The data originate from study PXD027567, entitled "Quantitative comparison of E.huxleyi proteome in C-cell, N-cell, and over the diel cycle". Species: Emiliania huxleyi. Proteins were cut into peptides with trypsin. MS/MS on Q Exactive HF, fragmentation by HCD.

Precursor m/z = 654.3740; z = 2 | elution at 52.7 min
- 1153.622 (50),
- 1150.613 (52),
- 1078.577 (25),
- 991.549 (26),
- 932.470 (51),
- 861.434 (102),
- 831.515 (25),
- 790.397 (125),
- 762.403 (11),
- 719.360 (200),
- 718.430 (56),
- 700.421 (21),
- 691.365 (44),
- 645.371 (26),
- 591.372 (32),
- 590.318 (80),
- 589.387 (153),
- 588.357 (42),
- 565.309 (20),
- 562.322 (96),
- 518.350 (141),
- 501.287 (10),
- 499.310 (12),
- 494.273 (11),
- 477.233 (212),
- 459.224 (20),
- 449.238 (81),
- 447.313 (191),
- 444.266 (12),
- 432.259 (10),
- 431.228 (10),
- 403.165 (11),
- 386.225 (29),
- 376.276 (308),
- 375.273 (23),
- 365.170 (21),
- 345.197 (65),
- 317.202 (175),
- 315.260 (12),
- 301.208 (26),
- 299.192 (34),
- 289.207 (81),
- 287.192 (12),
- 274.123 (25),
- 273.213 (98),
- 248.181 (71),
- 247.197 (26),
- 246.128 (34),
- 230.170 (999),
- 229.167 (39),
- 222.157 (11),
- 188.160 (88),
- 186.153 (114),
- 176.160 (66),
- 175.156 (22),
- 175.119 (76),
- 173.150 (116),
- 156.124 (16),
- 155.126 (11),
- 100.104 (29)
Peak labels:
whole tag 230.170
int C[Carbamidomethyl]L-CO 246.128
int C[Carbamidomethyl]L 274.123
a1 289.207
b1 317.202
y1 376.276
int C[Carbamidomethyl]LE 403.165
y2 447.313
a2 449.238
b2-H2O 459.224
b2 477.233
y3 518.350
a3 562.322
y4 589.387
b3 590.318
prec-H2O²⁺ 645.371
a4 691.365
y5-H2O 700.421
y5 718.430
b4 719.360
a5 762.403
b5 790.397
y6 831.515
b6 861.434
b7 932.470
y7 991.549
Possible sequences:
1. [TMT6plex]-SC[Carbamidomethyl]LEAAAK[TMT6plex] (confidence 99%)
Mods: a TMT 6/10/11-plex tag on the N-terminus, carbamidomethylation on C2 and a TMT 6/10/11-plex tag on K8
Chemical formula: C50[13C]8H100N12[15N]2O17S
Calculated monoisotopic mass: 1306.7321 Da
Precursor mass error: +1.1 ppm
Explained intensity: 72%
Bonds covered: 7 of 7
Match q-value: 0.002
Neutral mass: 1306.733 Da
Peptide ends: one end was not made by the enzyme
Order not shown by the fragments: none